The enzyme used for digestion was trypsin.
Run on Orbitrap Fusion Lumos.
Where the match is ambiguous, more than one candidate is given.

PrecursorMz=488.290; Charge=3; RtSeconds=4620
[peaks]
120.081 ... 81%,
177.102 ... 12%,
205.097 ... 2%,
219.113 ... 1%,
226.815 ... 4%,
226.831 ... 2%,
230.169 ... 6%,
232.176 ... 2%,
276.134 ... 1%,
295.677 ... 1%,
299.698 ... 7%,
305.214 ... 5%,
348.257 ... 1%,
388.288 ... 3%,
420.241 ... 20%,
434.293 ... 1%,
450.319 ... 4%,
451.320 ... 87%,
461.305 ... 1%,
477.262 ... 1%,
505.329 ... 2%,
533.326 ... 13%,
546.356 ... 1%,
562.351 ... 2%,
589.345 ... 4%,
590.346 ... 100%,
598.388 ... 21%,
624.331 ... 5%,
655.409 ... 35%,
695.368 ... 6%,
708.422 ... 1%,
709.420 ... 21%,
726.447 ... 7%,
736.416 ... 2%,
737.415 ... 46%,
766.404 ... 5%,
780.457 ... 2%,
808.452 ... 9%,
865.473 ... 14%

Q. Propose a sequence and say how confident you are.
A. [+304.2071]-DLGFAGFK[+304.2071]
How sure: 99%

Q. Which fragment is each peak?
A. 120.081: immonium F; 177.102: internal GF-CO; 205.097: internal GF; 219.113: internal FA; 276.134: internal GFA; 299.698: y2++; 305.214: whole tag; 420.241: b1+; 434.293: y1-NH3+; 451.320: y1+; 505.329: a2+; 533.326: b2+; 562.351: a3+; 590.346: b3+; 598.388: y2+; 655.409: y3+; 709.420: y4-NH3+; 726.447: y4+; 737.415: b4+; 780.457: a5+; 808.452: b5+; 865.473: b6+

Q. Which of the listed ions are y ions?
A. y1, y2, y3 and y4.

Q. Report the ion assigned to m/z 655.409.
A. The peak at m/z 655.409 comes from y3+, that is, the last 3 residues (GFK), charge 1+.